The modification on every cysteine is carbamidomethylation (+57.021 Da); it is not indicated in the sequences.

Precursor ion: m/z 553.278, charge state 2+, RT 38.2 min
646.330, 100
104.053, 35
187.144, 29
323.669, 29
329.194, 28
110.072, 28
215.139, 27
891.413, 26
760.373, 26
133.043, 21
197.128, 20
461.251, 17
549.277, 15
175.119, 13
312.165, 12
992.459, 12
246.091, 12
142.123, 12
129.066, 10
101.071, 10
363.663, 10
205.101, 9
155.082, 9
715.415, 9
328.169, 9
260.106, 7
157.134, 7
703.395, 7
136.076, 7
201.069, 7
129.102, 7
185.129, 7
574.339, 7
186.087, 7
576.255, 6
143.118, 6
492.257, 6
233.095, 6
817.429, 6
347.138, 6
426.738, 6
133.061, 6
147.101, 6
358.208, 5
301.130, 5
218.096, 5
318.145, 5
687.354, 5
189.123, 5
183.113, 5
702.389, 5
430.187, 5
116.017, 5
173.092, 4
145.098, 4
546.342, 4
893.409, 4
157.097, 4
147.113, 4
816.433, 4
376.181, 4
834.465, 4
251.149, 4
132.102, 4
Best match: ITMNPGYPGR
Posterior probability: 0.99
Modifications: none
Calculated mass: 1104.5386 Da
Matched intensity: 61%
Bonds covered: 8 of 9
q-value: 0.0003
Neutral mass: 1104.541 Da
Peptide ends: one end was not made by the enzyme
Order not shown by the fragments: P8-G9
Peak annotations:
| m/z | ion |
|---|---|
| 104.053 | imm M |
| 136.076 | imm Y |
| 155.082 | internal-PG |
| 175.119 | y1 |
| 187.144 | a2 |
| 197.128 | b2-H2O |
| 205.101 | internal-TM-CO |
| 215.139 | b2 |
| 218.096 | internal-MN-CO |
| 233.095 | internal-TM |
| 246.091 | internal-MN |
| 312.165 | y3-NH3 |
| 318.145 | internal-PGY |
| 323.669 | y6^2 |
| 328.169 | b3-H2O |
| 329.194 | y3 |
| 347.138 | internal-TMN |
| 492.257 | y4 |
| 549.277 | y5 |
| 646.330 | y6 |
| 760.373 | y7 |
| 891.413 | y8 |
| 992.459 | y9 |

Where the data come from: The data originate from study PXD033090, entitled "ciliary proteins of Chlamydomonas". Sample organism: Chlamydomonas reinhardtii. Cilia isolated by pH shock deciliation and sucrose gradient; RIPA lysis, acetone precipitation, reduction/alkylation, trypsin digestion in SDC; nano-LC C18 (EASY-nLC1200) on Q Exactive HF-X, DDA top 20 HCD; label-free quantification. The sample: strain: 21gr (CC-1690, mt+); genotype: wild type; material: cilia. The peptides come from proteins digested with trypsin. The peptide ions were fragmented by HCD.